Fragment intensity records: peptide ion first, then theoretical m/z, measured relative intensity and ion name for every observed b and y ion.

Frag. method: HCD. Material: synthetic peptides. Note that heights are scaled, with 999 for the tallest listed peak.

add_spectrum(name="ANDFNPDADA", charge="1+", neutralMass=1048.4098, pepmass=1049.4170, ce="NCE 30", msms=[(186.087, 80, "b2"), (205.082, 40, "y2"), (276.119, 40, "y3"), (301.114, 330, "b3"), (391.146, 40, "y4"), (448.183, 90, "b4"), (488.199, 999, "y5"), (562.226, 120, "b5"), (602.242, 100, "y6"), (659.278, 10, "b6"), (774.305, 10, "b7"), (845.342, 40, "b8")])

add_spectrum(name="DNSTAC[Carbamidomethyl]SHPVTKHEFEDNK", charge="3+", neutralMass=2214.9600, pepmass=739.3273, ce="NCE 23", msms=[(261.156, 666, "y2"), (864.394, 333, "y14^2"), (899.912, 666, "y15^2"), (950.436, 333, "y16^2"), (978.413, 999, "b17^2"), (993.952, 666, "y17^2")])

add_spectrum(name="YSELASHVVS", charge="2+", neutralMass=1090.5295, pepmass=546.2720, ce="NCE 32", msms=[(106.050, 303, "y1"), (205.118, 212, "y2"), (251.103, 999, "b2"), (380.145, 504, "b3"), (394.682, 646, "b7^2"), (441.246, 394, "y4"), (444.217, 242, "b8^2"), (493.229, 161, "b4"), (528.278, 454, "y5"), (599.315, 646, "y6"), (712.399, 424, "y7"), (788.357, 605, "b7"), (841.441, 646, "y8"), (887.426, 575, "b8"), (928.473, 969, "y9")])

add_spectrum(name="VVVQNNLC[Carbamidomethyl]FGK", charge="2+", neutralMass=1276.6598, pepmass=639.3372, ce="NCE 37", msms=[(147.113, 120, "y1"), (199.144, 999, "b2"), (204.134, 330, "y2"), (351.203, 350, "y3"), (511.233, 659, "y4"), (624.317, 170, "y5"), (738.360, 210, "y6"), (852.403, 519, "y7"), (980.462, 70, "y8"), (1079.530, 210, "y9"), (1178.599, 50, "y10")])

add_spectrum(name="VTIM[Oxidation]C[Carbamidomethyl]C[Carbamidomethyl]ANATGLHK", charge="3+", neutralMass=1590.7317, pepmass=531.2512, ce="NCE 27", msms=[(147.113, 90, "y1"), (201.123, 360, "b2"), (278.166, 30, "y5^2"), (284.172, 120, "y2"), (313.685, 60, "y6^2"), (314.207, 30, "b3"), (370.706, 70, "y7^2"), (397.256, 30, "y3"), (406.225, 20, "y8^2"), (454.277, 200, "y4"), (461.243, 70, "b4"), (486.240, 40, "y9^2"), (555.325, 370, "y5"), (566.255, 250, "y10^2"), (621.273, 40, "b5"), (626.362, 340, "y6"), (639.773, 809, "y11^2"), (696.315, 999, "y12^2"), (740.405, 340, "y7"), (746.839, 659, "y13^2"), (781.304, 90, "b6"), (811.442, 90, "y8"), (852.341, 50, "b7"), (966.384, 30, "b8"), (971.473, 50, "y9"), (1037.421, 10, "b9"), (1131.503, 120, "y10"), (1278.539, 20, "y11")])

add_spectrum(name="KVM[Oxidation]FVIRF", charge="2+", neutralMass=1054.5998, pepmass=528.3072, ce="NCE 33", msms=[(166.086, 123, "y1"), (228.171, 184, "b2"), (322.187, 123, "y2"), (375.206, 77, "b3"), (414.725, 46, "y6^2"), (435.271, 184, "y3"), (445.768, 138, "b7^2"), (464.260, 46, "y7^2"), (522.274, 31, "b4"), (534.340, 323, "y4"), (621.343, 46, "b5"), (681.408, 753, "y5"), (734.427, 46, "b6"), (828.444, 999, "y6"), (927.512, 554, "y7")])

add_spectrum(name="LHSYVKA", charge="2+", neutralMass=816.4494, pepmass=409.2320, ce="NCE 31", msms=[(218.150, 619, "y2"), (251.150, 999, "b2"), (317.218, 140, "y3"), (338.182, 280, "b3"), (352.690, 480, "y6^2"), (501.246, 170, "b4"), (567.314, 300, "y5"), (600.314, 100, "b5")])

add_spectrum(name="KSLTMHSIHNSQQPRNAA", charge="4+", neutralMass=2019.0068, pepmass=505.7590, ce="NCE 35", msms=[(161.092, 30, "y2"), (216.134, 10, "b2"), (264.648, 100, "y5^2"), (345.852, 20, "b9^3"), (349.686, 30, "b6^2"), (383.866, 70, "b10^3"), (393.202, 20, "b7^2"), (412.546, 30, "y11^3"), (412.877, 130, "b11^3"), (430.266, 20, "b4"), (431.236, 40, "y4"), (455.563, 90, "b12^3"), (487.243, 50, "y13^3"), (493.244, 80, "y9^2"), (498.249, 20, "b13^3"), (518.274, 110, "b9^2"), (528.289, 999, "y5"), (561.307, 50, "b5"), (561.774, 50, "y10^2"), (564.606, 10, "y15^3"), (575.295, 90, "b10^2"), (602.301, 40, "y16^3"), (618.316, 40, "y11^2"), (618.811, 150, "b11^2"), (620.648, 80, "b16^3"), (631.311, 60, "y17^3"), (644.327, 50, "b17^3"), (656.347, 250, "y6"), (661.832, 60, "y12^2"), (682.841, 110, "b12^2"), (698.365, 10, "b6"), (730.361, 40, "y13^2"), (784.406, 90, "y7"), (785.397, 40, "b7"), (795.881, 20, "y14^2"), (846.405, 20, "y15^2"), (871.438, 50, "y8"), (898.482, 20, "b8"), (985.481, 20, "y9")])

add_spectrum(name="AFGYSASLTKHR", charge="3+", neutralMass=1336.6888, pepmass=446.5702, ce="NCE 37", msms=[(175.119, 869, "y1"), (219.113, 260, "b2"), (312.178, 400, "y2"), (327.706, 50, "y5^2"), (371.222, 300, "y6^2"), (406.741, 170, "y7^2"), (440.273, 310, "y3"), (450.257, 330, "y8^2"), (531.788, 40, "y9^2"), (541.320, 709, "y4"), (560.299, 60, "y10^2"), (654.405, 420, "y5"), (741.437, 939, "y6"), (812.474, 569, "y7"), (899.506, 999, "y8")])

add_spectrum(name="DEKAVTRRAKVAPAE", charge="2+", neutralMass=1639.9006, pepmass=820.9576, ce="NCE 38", msms=[(148.060, 40, "y1"), (219.098, 150, "y2"), (245.077, 50, "b2"), (316.150, 849, "y3"), (373.172, 40, "b3"), (387.187, 260, "y4"), (444.209, 180, "b4"), (478.767, 20, "b8^2"), (499.299, 20, "y9^2"), (543.277, 30, "b5"), (549.823, 20, "y10^2"), (578.333, 200, "b10^2"), (599.357, 20, "y11^2"), (627.867, 80, "b11^2"), (634.875, 90, "y12^2"), (663.386, 210, "b12^2"), (685.388, 30, "y7"), (698.923, 669, "y13^2"), (711.912, 60, "b13^2"), (747.431, 150, "b14^2"), (763.444, 999, "y14^2"), (800.426, 70, "b7"), (841.489, 70, "y8"), (956.527, 20, "b8"), (1027.564, 90, "b9"), (1098.638, 40, "y10"), (1155.659, 30, "b10")])

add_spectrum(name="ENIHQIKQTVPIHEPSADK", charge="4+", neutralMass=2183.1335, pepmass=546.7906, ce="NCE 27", msms=[(147.113, 85, "y1"), (244.093, 32, "b2"), (259.134, 11, "y5^2"), (392.185, 85, "y7^2"), (483.928, 21, "y13^3"), (494.236, 21, "b4"), (497.254, 117, "y9^2"), (513.619, 32, "b13^3"), (517.262, 191, "y5"), (546.788, 999, "y10^2"), (556.634, 53, "b14^3"), (596.328, 32, "b10^2"), (597.312, 42, "y11^2"), (609.995, 96, "y16^3"), (622.294, 21, "b5"), (646.304, 74, "y6"), (647.690, 64, "y17^3"), (661.341, 32, "y12^2"), (701.396, 21, "b12^2"), (735.378, 32, "b6"), (783.363, 42, "y7"), (834.447, 21, "b14^2"), (863.473, 21, "b7"), (993.500, 42, "y9")])